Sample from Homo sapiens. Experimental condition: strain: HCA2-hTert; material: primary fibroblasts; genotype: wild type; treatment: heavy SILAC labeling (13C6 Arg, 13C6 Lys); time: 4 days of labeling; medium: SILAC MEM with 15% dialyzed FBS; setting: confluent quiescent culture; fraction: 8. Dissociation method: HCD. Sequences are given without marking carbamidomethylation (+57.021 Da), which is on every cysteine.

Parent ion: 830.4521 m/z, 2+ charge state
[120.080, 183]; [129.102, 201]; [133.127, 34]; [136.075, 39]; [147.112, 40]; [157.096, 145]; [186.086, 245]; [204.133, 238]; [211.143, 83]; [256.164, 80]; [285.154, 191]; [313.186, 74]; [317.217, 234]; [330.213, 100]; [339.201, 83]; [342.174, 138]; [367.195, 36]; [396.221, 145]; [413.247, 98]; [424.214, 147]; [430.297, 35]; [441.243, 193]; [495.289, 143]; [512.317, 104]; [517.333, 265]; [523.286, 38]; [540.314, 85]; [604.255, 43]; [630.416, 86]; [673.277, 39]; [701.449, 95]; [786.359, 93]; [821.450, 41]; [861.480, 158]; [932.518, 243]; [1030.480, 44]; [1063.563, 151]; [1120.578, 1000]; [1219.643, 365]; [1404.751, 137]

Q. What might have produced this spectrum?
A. VGVGQVGMACAISILGK (prob. 99%)

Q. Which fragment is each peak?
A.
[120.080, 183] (unassigned); [129.102, 201] (a2); [133.127, 34] (unassigned); [136.075, 39] (unassigned); [147.112, 40] (y1); [157.096, 145] (b2); [186.086, 245] (internal-GQ); [204.133, 238] (y2); [211.143, 83] (unassigned); [256.164, 80] (b3); [285.154, 191] (internal-VGQ); [313.186, 74] (b4); [317.217, 234] (y3); [330.213, 100] (unassigned); [339.201, 83] (unassigned); [342.174, 138] (internal-GVGQ); [367.195, 36] (unassigned); [396.221, 145] (unassigned); [413.247, 98] (a5); [424.214, 147] (b5-NH3); [430.297, 35] (y4); [441.243, 193] (b5); [495.289, 143] (unassigned); [512.317, 104] (a6); [517.333, 265] (y5); [523.286, 38] (b6-NH3); [540.314, 85] (b6); [604.255, 43] (unassigned); [630.416, 86] (y6); [673.277, 39] (unassigned); [701.449, 95] (y7); [786.359, 93] (unassigned); [821.450, 41] (p-H2O(2+)); [861.480, 158] (y8); [932.518, 243] (y9); [1030.480, 44] (b11); [1063.563, 151] (y10); [1120.578, 1000] (y11); [1219.643, 365] (y12); [1404.751, 137] (unassigned)

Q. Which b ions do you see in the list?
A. b2, b3, b4, b5, b6 and b11.

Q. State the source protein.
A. L-lactate dehydrogenase B chain (LDHB, P07195), residues 27 to 43.

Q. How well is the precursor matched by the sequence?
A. We calculate m/z 830.4497, so the error is +2.9 ppm.

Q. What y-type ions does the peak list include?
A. y1, y2, y3, y4, y5, y6, y7, y8, y9, y10, y11 and y12.